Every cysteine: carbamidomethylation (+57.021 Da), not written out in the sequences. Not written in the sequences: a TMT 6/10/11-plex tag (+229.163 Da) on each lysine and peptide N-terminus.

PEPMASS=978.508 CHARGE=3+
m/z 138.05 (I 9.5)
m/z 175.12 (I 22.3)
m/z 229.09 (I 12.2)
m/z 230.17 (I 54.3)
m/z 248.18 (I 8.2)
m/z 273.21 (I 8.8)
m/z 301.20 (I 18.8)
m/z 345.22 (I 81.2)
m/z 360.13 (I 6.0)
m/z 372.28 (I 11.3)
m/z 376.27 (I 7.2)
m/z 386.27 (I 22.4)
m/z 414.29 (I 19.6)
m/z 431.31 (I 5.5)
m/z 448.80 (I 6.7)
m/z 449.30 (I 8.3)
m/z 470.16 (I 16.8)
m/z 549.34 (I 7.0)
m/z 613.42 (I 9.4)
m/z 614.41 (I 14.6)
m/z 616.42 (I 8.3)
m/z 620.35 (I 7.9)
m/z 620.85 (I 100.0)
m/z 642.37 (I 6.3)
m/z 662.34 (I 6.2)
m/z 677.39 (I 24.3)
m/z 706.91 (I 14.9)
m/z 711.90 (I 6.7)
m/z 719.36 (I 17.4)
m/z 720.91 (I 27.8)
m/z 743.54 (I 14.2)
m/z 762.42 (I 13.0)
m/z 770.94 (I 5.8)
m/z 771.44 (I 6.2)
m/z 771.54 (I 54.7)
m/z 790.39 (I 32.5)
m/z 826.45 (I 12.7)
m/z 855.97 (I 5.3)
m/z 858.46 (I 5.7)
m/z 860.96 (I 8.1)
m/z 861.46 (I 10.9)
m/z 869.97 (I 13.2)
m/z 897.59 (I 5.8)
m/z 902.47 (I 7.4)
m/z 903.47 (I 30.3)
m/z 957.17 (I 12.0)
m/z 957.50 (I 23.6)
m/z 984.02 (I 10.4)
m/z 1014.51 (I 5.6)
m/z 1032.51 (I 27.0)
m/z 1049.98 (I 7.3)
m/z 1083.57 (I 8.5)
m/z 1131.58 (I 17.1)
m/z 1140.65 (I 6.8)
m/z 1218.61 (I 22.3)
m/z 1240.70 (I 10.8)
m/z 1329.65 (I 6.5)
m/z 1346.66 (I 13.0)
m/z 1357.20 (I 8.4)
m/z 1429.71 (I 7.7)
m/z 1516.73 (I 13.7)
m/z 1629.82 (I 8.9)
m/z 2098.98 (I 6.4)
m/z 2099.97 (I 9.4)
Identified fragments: 620.85 [b7(2+)] | 345.22 [y3] | 771.54 [b3] | 230.17 [tag ion] | 790.39 [y8] | 903.47 [y9] | 720.91 [b9(2+)] | 1032.51 [y10] | 677.39 [b8(2+)] | 957.50 [precursor-CH4SO(3+) 13C] | 386.27 [b3(2+)] | 1218.61 [y12] | 175.12 [y1] | 414.29 [b2] | 301.20 [b1] | 719.36 [y7] | 1131.58 [y11] | 470.16 [int(PPCD)] | 743.54 [a3] | 1516.73 [y15-CH4SO] | 1346.66 [y13] | 957.17 [precursor-CH4SO(3+)] | 1240.70 [b7] | 2099.97 [y20-CH4SO 13C] | 1629.82 [y16-CH4SO] | 273.21 [a1] | 1429.71 [y14-CH4SO] | 711.90 [b9-H2O(2+)] | 1329.65 [y13-NH3] | 2098.98 [y20-CH4SO] | 662.34 [y6] | 1014.51 [y10-H2O]
Candidate sequences:
#1 ALKPPCDLSM[Oxidation]QSVEIAGTTDGIR (99%)
Molecular formula: C119[13C]8H215N31[15N]2O41S2 | Bonds covered: 16 of 22 | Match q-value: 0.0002 | Protein match: Long-chain-fatty-acid--CoA ligase 1 (Acsl1, P41216) | Location: 50-72 | Species: Mus musculus | Measured neutral mass: 2932.502 Da | Order not shown by the fragments: P4-D7, T18-D20, G21-I22

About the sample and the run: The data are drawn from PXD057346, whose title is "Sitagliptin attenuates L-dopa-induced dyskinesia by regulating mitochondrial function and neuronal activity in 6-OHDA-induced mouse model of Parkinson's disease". Derived from Mus musculus. Conditions of this sample: run type: fraction series; material: striatum; mixed conditions: vehicle + L-dopa and sitagliptin + L-dopa; fraction: fraction 07. The protease used was trypsin. The spectra come from Orbitrap Exploris 240, and fragmentation was by HCD.